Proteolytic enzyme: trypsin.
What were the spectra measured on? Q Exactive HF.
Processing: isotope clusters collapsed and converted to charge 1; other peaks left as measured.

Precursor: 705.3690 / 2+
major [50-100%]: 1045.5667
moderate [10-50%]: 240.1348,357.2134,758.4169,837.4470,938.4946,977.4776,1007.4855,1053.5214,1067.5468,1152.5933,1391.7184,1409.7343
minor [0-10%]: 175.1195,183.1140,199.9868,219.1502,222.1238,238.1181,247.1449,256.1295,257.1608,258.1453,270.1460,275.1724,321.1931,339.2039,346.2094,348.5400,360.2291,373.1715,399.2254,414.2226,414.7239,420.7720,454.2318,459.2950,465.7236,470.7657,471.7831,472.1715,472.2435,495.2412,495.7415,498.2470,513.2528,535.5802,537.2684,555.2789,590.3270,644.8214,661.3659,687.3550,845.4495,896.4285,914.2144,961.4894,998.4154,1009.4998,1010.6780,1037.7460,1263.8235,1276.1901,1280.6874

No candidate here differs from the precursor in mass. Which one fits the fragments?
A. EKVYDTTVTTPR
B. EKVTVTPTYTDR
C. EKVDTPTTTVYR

Answer: C
Totals of matched b and y ions: 6 for A, 6 for B and 9 for C.

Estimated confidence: 99%
Fragment assignments: 175.1195 y1 | 240.1348 b2-H2O | 258.1453 b2 | 339.2039 b3-H2O | 357.2134 b3 | 454.2318 b4-H2O | 472.2435 b4 | 555.2789 b5-H2O | 837.4470 y7 | 938.4946 y8 | 1053.5214 y9 | 1152.5933 y10 | 1280.6874 y11 | 1409.7343 precursor